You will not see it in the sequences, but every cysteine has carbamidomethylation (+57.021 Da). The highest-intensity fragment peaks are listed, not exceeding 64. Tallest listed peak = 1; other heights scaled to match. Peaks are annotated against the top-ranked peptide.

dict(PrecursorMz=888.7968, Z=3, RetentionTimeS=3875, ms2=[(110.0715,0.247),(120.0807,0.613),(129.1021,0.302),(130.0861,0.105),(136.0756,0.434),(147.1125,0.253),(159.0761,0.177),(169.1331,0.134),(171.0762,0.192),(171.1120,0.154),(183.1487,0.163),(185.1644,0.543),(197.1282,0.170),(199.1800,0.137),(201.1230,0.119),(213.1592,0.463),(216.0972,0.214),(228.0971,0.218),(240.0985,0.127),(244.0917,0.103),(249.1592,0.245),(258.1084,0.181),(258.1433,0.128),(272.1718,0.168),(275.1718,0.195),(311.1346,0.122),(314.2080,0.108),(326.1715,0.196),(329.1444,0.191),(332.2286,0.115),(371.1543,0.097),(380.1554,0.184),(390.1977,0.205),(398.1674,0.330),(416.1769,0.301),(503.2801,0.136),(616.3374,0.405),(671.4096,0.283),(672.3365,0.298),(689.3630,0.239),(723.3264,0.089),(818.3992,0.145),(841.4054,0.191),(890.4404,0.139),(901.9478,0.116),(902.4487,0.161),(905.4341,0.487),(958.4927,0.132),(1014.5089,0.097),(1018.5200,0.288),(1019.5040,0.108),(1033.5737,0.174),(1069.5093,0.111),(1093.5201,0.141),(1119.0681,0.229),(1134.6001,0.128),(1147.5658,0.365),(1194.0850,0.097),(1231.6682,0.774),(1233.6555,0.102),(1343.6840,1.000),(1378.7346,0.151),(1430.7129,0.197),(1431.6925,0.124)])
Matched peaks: 147.1125 y_1; 332.2286 y_3; 671.4096 y_6; 1033.5737 y_10; 1231.6682 y_12; 616.3374 y_12++; 1378.7346 y_13; 1119.0681 y_21++; 213.1592 b_2; 314.2080 b_3; 129.1021 y_1-H2O; 130.0861 y_1-NH3; 185.1644 a_2; 216.0972 int TGG; 120.0807 F immonium
Peptide: VLTNPISEETTTFPTGGFTPEIGKK - 0.90
Theoretical neutral mass: 2663.3694 Da
Bond coverage: 9 of 24
Protein match: Sperm equatorial segment protein 1 (SPESP1, Q6UW49)
Protein positions: 89-113
Species: Homo sapiens

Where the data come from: Source species: Homo sapiens. Experimental condition: material: ejaculated spermatozoa. The fragments were produced by HCD.